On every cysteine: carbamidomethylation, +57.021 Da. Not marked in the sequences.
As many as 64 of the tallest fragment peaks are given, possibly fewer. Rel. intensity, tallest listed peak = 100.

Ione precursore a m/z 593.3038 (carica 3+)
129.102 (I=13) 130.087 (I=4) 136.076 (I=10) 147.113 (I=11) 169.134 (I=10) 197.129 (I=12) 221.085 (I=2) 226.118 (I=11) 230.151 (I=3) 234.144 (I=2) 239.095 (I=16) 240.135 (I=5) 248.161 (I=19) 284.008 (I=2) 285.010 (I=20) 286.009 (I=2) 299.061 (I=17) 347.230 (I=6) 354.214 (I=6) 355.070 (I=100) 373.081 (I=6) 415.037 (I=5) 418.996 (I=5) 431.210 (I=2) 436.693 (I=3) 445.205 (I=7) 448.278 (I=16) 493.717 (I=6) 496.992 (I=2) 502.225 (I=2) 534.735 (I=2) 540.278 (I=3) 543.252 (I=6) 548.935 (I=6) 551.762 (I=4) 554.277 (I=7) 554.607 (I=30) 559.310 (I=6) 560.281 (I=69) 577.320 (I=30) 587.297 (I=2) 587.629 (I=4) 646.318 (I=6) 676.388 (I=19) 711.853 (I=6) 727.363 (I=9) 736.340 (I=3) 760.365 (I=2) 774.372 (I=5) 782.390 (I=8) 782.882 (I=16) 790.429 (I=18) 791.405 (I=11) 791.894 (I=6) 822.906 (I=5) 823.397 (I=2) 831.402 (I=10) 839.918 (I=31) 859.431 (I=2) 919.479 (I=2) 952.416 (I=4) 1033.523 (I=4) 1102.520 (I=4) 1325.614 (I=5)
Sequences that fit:
1. VPQKYENENVETVTK 99%
PTMs: none
Chemical formula: C77H124N20O28
Calculated monoisotopic mass: 1776.8894 Da
Bonds covered: 13 of 14
From protein: Keratin-like protein KRT222 (KRT222, Q8N1A0)
Position in protein: 186-200
Precursor neutral mass: 1776.890 Da
Order taken from the database: Y5-E6
What each peak is: y1-H2O (129.102), y1-NH3 (130.087), imm. Y (136.076), y1 (147.113), a2 (169.134), b2 (197.129), int(PQ) (226.118), y2-H2O (230.151), y2 (248.161), y3 (347.230), int(PQK) (354.214), y4 (448.278), b9-NH3++ (543.252), b9++ (551.762), y5-H2O (559.310), y14+++ (560.281), y5 (577.320), precursor-H2O+++ (587.297), precursor-NH3+++ (587.629), int(PQKYE) (646.318), y6 (676.388), y12++ (727.363), int(PQKYEN) (760.365), y13-H2O++ (782.390), y13-NH3++ (782.882), y7 (790.429), y14-NH3++ (831.402), y14++ (839.918), b7 (859.431), y8 (919.479), y9 (1033.523), b9 (1102.520), y11 (1325.614)

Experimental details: The sample originates from Homo sapiens. Digestion: trypsin. The spectra were recorded with HCD fragmentation.